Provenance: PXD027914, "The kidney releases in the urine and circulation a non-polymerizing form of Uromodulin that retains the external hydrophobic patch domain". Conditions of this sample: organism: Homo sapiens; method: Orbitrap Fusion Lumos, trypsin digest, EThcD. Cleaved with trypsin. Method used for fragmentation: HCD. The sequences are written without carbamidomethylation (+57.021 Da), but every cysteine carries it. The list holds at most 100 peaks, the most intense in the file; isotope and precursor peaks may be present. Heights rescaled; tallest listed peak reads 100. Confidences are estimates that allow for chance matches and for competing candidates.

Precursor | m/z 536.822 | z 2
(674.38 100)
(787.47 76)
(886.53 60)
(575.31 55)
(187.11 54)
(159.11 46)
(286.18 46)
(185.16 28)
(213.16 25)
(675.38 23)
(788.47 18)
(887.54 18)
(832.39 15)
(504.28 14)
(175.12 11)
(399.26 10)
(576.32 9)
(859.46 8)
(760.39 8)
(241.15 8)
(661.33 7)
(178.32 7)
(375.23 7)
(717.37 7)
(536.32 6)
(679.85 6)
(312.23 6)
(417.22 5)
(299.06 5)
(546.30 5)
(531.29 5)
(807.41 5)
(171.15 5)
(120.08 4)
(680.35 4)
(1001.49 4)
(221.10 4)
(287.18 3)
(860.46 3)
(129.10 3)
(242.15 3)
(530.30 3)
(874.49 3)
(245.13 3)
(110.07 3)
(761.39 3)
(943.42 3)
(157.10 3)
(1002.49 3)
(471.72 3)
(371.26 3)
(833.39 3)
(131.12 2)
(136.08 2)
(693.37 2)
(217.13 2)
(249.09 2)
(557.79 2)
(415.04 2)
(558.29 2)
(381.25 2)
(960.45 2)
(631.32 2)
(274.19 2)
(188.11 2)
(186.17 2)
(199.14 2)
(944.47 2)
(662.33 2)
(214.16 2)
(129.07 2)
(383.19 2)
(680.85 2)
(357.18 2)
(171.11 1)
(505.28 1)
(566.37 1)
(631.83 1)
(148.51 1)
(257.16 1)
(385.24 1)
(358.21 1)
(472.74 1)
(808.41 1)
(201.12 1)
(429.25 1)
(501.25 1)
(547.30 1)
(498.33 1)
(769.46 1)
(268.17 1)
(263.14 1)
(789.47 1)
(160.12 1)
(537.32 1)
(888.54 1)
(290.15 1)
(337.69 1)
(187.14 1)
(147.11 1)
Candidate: SVVIVAETVR, probability 99%
Mods: none
Monoisotopic mass: 1071.6288 Da
Matched intensity: 76%
Bond coverage: 8 of 9
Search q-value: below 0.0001
Order taken from the database: S1-V2
Marked peaks: 175.12 [y1], 274.19 [y2], 375.23 [y3], 504.28 [y4], 575.31 [y5], 674.38 [y6], 337.69 [y6++], 787.47 [y7], 886.53 [y8], 187.11 [b2], 286.18 [b3], 399.26 [b4], 498.33 [b5], 257.16 [y2-NH3], 358.21 [y3-NH3], 769.46 [y7-H2O], 268.17 [b3-H2O], 381.25 [b4-H2O], 159.11 [a2], 371.26 [a4], 171.11 [int VA], 171.15 [int VV-CO], 185.16 [int VI-CO], 199.14 [int VV], 201.12 [int TV], 213.16 [int VI], 312.23 [int VVI], 160.12 [a2 M+1], 186.17 [int VI-CO M+1], 188.11 [b2 M+1], 214.16 [int VI M+1], 287.18 [b3 M+1], 505.28 [y4 M+1], 576.32 [y5 M+1], 675.38 [y6 M+1], 788.47 [y7 M+1], 789.47 [y7 M+2], 887.54 [y8 M+1], 888.54 [y8 M+2]